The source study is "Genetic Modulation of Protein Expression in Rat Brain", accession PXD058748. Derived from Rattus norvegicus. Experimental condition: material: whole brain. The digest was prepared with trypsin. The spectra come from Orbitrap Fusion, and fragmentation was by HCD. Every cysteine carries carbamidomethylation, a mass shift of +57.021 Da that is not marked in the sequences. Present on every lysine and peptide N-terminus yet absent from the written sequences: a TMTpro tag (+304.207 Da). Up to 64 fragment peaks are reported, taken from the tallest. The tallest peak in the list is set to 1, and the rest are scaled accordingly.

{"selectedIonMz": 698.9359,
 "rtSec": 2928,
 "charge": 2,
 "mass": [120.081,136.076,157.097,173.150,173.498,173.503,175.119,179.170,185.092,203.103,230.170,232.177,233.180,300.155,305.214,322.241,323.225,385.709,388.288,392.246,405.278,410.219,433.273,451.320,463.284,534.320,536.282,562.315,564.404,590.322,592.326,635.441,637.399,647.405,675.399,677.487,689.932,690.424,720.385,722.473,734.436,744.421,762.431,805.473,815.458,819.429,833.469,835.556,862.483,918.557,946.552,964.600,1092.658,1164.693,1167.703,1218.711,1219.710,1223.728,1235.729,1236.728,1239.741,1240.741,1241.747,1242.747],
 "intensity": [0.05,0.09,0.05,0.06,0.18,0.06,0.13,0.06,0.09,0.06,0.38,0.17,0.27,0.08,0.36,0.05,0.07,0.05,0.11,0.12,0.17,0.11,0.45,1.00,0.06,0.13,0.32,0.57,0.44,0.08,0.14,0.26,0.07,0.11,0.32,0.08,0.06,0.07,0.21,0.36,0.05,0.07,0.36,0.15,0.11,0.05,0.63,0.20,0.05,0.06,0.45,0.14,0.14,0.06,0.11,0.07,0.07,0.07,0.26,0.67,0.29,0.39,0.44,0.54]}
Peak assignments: 451.32 -> y1 +K; 564.40 -> y2 +L; 635.44 -> y3 +A; 722.47 -> y4 +S; 835.56 -> y5 +L; 964.60 -> y6 +E; 433.27 -> b1 +Q; 562.32 -> b2 +E; 675.40 -> b3 +L; 762.43 -> b4 +S; 833.47 -> b5 +A; 946.55 -> b6 +L; 744.42 -> b4-H2O; 815.46 -> b5-H2O; 405.28 -> a1; 534.32 -> a2; 647.41 -> a3; 734.44 -> a4; 805.47 -> a5; 918.56 -> a6; 689.93 -> prec-H2O^2+; 690.42 -> prec-NH3^2+; 305.21 -> whole tag
Peptide candidates:
#1 QELSALK (secure)
Theoretical neutral mass: 1395.8583 Da | Precursor error: -0.7 ppm | Matched intensity: 50% | Bonds covered: 6 of 6 | From protein: General vesicular transport factor p115 (Uso1, P41542) | Species: Rattus norvegicus | Residues whose order the peaks leave open: none